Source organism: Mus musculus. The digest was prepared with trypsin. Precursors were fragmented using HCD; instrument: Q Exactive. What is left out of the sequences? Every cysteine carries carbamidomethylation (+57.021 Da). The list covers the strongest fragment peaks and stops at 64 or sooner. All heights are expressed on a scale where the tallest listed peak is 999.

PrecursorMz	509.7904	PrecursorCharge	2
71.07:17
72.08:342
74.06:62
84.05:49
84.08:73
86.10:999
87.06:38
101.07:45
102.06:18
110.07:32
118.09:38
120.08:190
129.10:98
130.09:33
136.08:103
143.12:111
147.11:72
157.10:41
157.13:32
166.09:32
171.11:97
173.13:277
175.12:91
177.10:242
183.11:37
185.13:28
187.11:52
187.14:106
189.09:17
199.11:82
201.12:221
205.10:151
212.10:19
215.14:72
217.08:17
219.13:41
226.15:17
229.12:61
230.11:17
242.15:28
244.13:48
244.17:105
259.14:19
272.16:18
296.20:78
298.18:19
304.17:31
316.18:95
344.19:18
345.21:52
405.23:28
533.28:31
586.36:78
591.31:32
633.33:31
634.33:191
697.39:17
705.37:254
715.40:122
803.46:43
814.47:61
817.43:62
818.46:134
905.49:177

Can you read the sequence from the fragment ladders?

Precursor m/z 509.7904, charge 2+, neutral mass 1017.566 Da.

y ions read from the C-terminal end; the starting point is water plus a proton (19.018):
y1 175.12: +156.10 = R
y3 405.23: +230.11 = a gap that could be E + T, or M + V
y4 533.28: +128.05 = Q
y5 634.33: +101.05 = T
y6 705.37: +71.04 = A
y7 818.46: +113.09 = L/I
y8 905.49: +87.03 = S
Gap from the last y ion to MH+: 113.08 = L/I

The steps fix LSLATQ[230.11]R, where a mass stands for residues that they leave open. L = Leu or Ile.

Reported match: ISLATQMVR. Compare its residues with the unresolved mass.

Gap 230.11 -> MV (230.109)
Total: 1017.564 Da calculated, 1017.566 Da from the precursor.

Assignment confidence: confident, 99%
Ions assigned: [(86.10, "L/I immonium"), (72.08, "V immonium"), (173.13, "a2"), (705.37, "y6"), (201.12, "b2"), (634.33, "y5"), (905.49, "y8"), (818.46, "y7"), (175.12, "y1"), (296.20, "b3-H2O"), (74.06, "T immonium"), (84.05, "Q-NH3 immonium"), (101.07, "Q immonium"), (183.11, "b2-H2O"), (157.13, "int LA-CO"), (533.28, "y4"), (405.23, "y3"), (185.13, "int LA"), (212.10, "int TQ-H2O"), (272.16, "int SLA"), (230.11, "int TQ")]